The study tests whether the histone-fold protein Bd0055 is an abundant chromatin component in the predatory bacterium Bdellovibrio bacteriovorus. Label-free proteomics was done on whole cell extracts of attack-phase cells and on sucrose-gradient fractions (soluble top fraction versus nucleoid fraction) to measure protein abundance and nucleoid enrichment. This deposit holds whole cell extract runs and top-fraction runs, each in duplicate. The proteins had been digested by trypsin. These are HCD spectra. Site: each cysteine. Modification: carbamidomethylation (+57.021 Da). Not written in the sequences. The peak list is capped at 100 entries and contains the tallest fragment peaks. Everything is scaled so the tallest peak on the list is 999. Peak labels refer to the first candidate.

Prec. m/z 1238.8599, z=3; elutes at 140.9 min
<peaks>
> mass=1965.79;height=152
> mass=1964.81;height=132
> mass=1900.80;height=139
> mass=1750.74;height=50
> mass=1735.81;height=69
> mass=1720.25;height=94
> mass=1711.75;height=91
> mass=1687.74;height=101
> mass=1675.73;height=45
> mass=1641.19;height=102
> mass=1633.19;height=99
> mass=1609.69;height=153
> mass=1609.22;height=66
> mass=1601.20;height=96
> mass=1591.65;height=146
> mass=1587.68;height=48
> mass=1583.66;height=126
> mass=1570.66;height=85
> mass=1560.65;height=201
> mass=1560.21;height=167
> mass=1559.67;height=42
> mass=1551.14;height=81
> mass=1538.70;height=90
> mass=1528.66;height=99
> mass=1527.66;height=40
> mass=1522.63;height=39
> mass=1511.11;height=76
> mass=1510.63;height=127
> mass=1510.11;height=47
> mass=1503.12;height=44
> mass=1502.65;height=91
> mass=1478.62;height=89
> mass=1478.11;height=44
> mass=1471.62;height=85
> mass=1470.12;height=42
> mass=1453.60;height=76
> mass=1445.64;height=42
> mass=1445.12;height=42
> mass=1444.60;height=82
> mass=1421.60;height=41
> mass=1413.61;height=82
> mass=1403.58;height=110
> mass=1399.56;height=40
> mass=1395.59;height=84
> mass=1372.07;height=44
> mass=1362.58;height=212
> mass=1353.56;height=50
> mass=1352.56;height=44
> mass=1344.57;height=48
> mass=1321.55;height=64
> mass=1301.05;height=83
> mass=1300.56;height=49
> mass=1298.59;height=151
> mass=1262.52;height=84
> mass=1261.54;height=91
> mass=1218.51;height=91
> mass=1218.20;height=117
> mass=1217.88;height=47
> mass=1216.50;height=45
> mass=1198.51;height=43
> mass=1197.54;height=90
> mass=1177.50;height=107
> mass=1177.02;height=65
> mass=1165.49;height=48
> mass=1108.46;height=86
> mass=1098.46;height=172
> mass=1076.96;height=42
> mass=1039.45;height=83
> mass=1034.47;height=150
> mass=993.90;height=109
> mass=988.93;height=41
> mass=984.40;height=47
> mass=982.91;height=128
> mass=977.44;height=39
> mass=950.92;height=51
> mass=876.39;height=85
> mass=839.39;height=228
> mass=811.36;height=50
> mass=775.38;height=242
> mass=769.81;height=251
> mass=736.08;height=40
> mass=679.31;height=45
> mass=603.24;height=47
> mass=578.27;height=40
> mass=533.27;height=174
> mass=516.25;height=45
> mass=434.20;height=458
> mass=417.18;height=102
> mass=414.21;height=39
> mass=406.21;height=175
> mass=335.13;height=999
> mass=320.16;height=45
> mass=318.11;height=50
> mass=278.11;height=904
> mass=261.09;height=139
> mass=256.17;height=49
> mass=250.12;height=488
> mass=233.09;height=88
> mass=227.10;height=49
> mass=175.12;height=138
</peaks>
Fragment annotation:
y1	175.12
y4	578.27
y6	839.39
y9	1098.46
y10	1261.54
y11	1362.58
y14	1591.65
y17	1964.81
y17²⁺	982.91
y18²⁺	1039.45
y20²⁺	1165.49
y23²⁺	1352.56
y26²⁺	1510.11
y28²⁺	1641.19
b2	278.11
b3	335.13
b4	434.20
b5	533.27
b7	811.36
b15	1750.74
y3-NH3	414.21
y6-CH4SO	775.38
y8-CH4SO	977.44
y9-CH4SO	1034.47
y11-H2O	1344.57
y12-CH4SO	1413.61
y17-CH4SO	1900.80
b2-NH3	261.09
b3-NH3	318.11
b4-NH3	417.18
b5-NH3	516.25
b6-NH3	679.31
a2	250.12
a4	406.21
int. PE	227.10
int. GVV	256.17
int. YGV	320.16
int. PEFGGD	603.24
y26²⁺ 13C	1510.63
Proposed peptide: NYGVVYDVTSWTDVLPEFGGDTYGSDNFM(ox)QQR, carrying a calcium ion in place of two protons (+37.947 Da) at an undetermined site
Reliability: fairly high
Species: Escherichia coli
Measured neutral mass: 3713.558 Da